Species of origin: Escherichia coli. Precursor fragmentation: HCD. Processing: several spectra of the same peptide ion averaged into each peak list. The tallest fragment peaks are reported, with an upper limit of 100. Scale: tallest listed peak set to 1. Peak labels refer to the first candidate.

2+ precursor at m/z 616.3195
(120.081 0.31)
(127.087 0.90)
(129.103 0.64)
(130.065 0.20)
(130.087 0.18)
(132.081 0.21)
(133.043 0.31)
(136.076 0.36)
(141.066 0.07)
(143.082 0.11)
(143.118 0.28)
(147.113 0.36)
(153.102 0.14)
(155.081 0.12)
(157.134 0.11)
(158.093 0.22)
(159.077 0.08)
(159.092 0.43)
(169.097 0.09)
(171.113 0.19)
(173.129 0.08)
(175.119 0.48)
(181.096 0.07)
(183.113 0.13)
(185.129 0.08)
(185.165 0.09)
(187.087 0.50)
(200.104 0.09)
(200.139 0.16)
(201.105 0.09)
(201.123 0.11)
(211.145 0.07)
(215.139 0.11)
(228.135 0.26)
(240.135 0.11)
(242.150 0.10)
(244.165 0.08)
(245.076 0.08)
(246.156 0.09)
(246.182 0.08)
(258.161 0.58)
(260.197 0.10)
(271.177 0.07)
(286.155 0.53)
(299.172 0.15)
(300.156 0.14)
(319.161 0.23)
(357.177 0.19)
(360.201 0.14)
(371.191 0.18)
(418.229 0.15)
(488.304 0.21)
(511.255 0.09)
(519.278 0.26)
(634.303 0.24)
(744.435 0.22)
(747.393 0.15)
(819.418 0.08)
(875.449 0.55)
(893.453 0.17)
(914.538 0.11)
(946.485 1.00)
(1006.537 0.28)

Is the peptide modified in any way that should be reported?
Negative.

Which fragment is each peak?
129.103 -> y1-H2O | 130.087 -> y1-NH3 | 147.113 -> y1 | 159.092 -> imm(W) | 200.104 -> internal AGA | 242.150 -> internal GAI | 258.161 -> a2 | 286.155 -> b2 | 300.156 -> internal AID | 319.161 -> y3 | 357.177 -> internal GAID | 418.229 -> y4 | 519.278 -> y5 | 634.303 -> y6 | 747.393 -> y7 | 875.449 -> y9 | 946.485 -> y10

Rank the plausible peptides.
VWAGAIDTVGDK (99%)